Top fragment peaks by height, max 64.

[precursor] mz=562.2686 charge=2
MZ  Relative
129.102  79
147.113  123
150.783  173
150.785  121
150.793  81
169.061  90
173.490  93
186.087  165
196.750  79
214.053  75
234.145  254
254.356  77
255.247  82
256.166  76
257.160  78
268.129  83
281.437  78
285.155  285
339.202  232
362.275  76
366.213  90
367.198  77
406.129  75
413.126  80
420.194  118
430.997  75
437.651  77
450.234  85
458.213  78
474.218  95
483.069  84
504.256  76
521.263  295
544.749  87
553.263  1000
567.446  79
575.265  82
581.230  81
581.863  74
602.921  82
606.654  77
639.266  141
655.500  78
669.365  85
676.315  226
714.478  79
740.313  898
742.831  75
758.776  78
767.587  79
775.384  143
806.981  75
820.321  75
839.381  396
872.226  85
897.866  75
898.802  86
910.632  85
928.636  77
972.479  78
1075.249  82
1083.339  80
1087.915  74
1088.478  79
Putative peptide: QGVVTM[Oxidation]EESK [secure]
Modifications: oxidation on M6 | Formula: C45H78N12O19S | Theoretical neutral mass: 1122.5227 Da | Mass error: -0.0 ppm | Cleavages seen: 6 of 9 | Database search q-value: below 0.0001 | Taxon: Chlamydomonas reinhardtii | Residues the ladder does not order: Q1-G2, M6-E8
Fragment annotation: {"y1+": 147.113, "y2+": 234.145, "y5+": 639.266, "y6+": 740.313, "y7+": 839.381, "y7++": 420.194, "b2+": 186.087, "b3+": 285.155, "y1-H2O+": 129.102, "y4-H2O+": 474.218, "y5-CH4SO+": 575.265, "y6-CH4SO+": 676.315, "y7-CH4SO+": 775.384, "b2-NH3+": 169.061, "b3-NH3+": 268.129, "b4-H2O+": 366.213, "b4-NH3+": 367.198, "a3+": 257.160, "p-H2O++": 553.263, "GVV internal": 256.166, "M[Oxidation]EE internal": 406.129}

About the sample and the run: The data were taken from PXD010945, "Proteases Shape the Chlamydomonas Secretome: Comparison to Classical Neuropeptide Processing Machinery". Organism: Chlamydomonas reinhardtii. Sample details: material: soluble secretome of mating gametes; extract: SDS-PAGE gel slice, tryptic digest. Enzyme used for proteolysis: trypsin. Measured on Orbitrap Fusion.